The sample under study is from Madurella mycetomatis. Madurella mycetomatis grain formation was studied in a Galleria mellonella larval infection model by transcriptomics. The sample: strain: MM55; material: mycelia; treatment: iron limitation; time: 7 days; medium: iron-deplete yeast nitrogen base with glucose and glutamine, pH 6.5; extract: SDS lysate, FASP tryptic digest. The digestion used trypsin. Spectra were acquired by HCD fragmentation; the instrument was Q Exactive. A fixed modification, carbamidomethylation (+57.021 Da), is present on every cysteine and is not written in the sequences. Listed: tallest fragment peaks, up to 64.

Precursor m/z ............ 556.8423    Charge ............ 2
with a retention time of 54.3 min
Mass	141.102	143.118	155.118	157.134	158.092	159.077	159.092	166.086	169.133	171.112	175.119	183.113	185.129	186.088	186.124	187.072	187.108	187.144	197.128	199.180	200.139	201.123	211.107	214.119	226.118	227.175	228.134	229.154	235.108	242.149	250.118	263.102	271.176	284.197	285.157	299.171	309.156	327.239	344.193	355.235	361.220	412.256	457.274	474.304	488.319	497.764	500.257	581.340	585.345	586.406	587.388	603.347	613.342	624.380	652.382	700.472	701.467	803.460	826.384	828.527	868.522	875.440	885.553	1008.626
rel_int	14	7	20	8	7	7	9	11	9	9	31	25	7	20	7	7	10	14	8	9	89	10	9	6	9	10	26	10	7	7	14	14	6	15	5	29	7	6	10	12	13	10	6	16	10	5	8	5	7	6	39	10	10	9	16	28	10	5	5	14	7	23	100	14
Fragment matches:
175.12 → y1 +R
361.22 → y3 +SV
474.30 → y4 +I
587.39 → y5 +L
700.47 → y6 +I
828.53 → y7 +Q
885.55 → y8 +G
228.13 → b2 +NI
285.16 → b3 +G
158.09 → y1-NH3
344.19 → y3-NH3
457.27 → y4-NH3
868.52 → y8-NH3
211.11 → b2-NH3
200.14 → a2
143.12 → IG-CO internal
171.11 → IG internal
183.11 → IS-H2O internal
186.09 → GQ internal
187.11 → SV internal
199.18 → IL-CO internal
201.12 → IS internal
227.18 → IL internal
242.15 → QI internal
299.17 → IGQ internal
355.24 → QIL internal
412.26 → IGQI internal
Interpretation: NIGQILISVR
Confidence: confident, 99%
Elemental formula: C49H89N15O14
Theoretical neutral mass: 1111.6713 Da
Backbone bonds with an ion: 7 of 9
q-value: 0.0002
Source protein: Uncharacterized protein (MMYC01_205611, A0A175W0T9)
Location: 130-139
Neutral mass: 1111.670 Da